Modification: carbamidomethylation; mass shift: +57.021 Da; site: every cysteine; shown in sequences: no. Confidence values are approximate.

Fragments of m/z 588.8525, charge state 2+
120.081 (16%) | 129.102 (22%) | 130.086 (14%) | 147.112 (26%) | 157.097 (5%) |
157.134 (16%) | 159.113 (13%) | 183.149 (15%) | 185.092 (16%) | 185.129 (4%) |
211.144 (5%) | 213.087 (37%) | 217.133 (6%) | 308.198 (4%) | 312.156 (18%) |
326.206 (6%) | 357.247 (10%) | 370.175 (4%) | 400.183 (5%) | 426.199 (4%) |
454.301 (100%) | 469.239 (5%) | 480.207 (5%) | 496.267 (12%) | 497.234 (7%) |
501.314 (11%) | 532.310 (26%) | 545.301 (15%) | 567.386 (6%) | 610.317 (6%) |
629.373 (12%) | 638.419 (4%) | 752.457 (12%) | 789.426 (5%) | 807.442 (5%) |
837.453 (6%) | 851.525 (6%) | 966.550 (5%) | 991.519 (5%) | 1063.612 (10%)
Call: IPDVNALPPIK 99%
Intensity explained: 75% | Backbone bonds with an ion: 9 of 10 | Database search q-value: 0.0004 | Order taken from the database: P9-I10
Assigned peaks: 147.11 is y1, 357.25 is y3, 454.30 is y4, 567.39 is y5, 638.42 is y6, 752.46 is y7, 851.53 is y8, 966.55 is y9, 1063.61 is y10, 532.31 is y10++, 211.14 is b2, 610.32 is b6, 129.10 is y1-H2O, 130.09 is y1-NH3, 183.15 is a2, 157.13 is AL-CO internal, 185.09 is PD-CO internal, 185.13 is AL internal, 213.09 is PD internal, 308.20 is LPP internal, 312.16 is PDV internal, 400.18 is DVNA internal, 426.20 is PDVN internal, 497.23 is PDVNA internal

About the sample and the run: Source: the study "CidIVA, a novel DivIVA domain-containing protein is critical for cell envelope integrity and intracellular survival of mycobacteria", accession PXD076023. Recorded for this sample: organism: Mycobacterium smegmatis; material: cell lysate immunoprecipitate; treatment: anti-FLAG pull-down; time: 12 h growth. The digesting enzyme was trypsin. For these measurements the instrument was orbitrap and fragmentation was done by HCD.